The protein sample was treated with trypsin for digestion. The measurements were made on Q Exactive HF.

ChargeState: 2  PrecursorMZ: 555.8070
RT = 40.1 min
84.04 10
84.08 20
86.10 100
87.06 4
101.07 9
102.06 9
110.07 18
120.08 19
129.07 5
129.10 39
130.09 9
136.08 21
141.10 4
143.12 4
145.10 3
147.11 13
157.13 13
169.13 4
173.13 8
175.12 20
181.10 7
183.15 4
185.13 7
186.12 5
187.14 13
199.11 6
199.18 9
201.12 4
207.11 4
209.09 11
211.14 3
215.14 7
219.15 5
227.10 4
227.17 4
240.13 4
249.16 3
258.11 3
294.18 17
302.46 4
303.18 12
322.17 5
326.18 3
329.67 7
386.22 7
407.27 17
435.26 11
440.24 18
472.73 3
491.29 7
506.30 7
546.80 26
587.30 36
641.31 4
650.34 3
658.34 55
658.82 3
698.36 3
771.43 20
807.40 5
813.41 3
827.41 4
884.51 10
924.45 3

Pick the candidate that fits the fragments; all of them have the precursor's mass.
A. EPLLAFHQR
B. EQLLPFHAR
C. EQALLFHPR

Candidate A.

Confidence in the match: almost certain
Fragment ions:
84.04 → immonium E-H2O
86.10 → immonium L/I
101.07 → immonium Q
102.06 → a1
110.07 → immonium H
120.08 → immonium F
157.13 → LA-CO internal
175.12 → y1
183.15 → PL-CO internal
185.13 → LA internal
199.11 → a2
199.18 → LL-CO internal
209.09 → b2-H2O
211.14 → PL internal
227.10 → b2
227.17 → LL internal
303.18 → y2
322.17 → b3-H2O
329.67 → y5++
386.22 → y6++
435.26 → b4-H2O
440.24 → y3
491.29 → y8++
506.30 → b5-H2O
546.80 → prec-H2O++
587.30 → y4
641.31 → y5-NH3
658.34 → y5
771.43 → y6
884.51 → y7